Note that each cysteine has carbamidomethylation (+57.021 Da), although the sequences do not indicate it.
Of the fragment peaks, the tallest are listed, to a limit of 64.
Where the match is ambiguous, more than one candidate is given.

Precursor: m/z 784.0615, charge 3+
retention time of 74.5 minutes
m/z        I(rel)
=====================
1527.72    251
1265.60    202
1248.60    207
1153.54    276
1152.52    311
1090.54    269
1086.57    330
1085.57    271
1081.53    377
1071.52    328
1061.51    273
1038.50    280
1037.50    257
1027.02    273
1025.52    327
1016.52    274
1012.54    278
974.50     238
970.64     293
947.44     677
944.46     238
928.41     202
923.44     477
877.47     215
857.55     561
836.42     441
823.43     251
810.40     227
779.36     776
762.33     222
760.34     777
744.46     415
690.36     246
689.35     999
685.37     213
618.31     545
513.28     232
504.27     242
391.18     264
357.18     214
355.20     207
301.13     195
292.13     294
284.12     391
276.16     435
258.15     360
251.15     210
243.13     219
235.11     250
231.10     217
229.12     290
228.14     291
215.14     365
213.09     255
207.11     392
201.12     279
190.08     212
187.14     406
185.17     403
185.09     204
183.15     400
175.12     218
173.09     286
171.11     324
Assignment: ATETGLLHYVIDNSFANLDEK [confident, 99%]
Elemental formula: C104H160N26O36
Calculated mass: 2349.1489 Da
Precursor error: +5.9 ppm
Explained intensity: 35%
Cleavages seen: 13 of 20
Ion assignments: 173.09 [b2], 258.15 [y2-H2O], 276.16 [y2], 284.12 [b3-H2O], 391.18 [y3], 504.27 [y4], 513.28 [internal-LHYV], 618.31 [y5], 689.35 [y6], 823.43 [b8], 836.42 [y7], 923.44 [y8], 974.50 [y17^2], 1016.52 [y18-NH3^2], 1037.50 [y9], 1038.50 [y9 isotope], 1085.57 [b10], 1086.57 [b10 isotope], 1152.52 [y10], 1265.60 [y11], 1527.72 [y13]

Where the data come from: The proteins underwent trypsin digestion. Acquired with HCD fragmentation.